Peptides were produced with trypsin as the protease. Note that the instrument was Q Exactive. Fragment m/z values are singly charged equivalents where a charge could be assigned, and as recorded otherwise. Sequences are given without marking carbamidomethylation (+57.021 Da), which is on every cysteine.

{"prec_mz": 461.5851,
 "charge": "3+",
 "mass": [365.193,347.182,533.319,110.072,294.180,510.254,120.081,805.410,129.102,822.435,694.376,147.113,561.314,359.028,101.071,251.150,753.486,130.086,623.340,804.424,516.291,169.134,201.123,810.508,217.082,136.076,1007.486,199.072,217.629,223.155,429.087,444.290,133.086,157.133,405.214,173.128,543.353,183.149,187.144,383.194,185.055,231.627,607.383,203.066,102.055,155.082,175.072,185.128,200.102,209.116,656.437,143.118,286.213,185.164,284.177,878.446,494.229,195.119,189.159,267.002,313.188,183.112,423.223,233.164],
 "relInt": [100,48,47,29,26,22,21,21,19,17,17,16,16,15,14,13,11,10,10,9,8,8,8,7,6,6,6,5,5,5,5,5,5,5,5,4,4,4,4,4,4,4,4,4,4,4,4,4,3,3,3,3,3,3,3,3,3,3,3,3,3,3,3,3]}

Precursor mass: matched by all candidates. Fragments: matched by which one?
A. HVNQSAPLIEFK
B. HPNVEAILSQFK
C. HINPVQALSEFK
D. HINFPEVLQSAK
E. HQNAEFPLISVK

C.

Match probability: 99%
Labelled peaks:
Q immonium: 101.071
E immonium: 102.055
H immonium: 110.072
F immonium: 120.081
y1-18: 129.102
y1-17: 130.086
y1: 147.113
internal-AL-28: 157.133
internal-LS-28: 173.128
internal-LS-18: 183.112
internal-AL: 185.128
internal-SE-18: 199.072
internal-QA: 200.102
internal-LS: 201.123
internal-SE: 217.082
a2: 223.155
b4^2: 231.627
b2: 251.150
y2: 294.180
internal-QAL: 313.188
b3-18: 347.182
b3: 365.193
y3-18: 405.214
y3: 423.223
y4: 510.254
a5: 533.319
b5: 561.314
y5: 623.340
y6: 694.376
y7-18: 804.424
y7-17: 805.410
y7: 822.435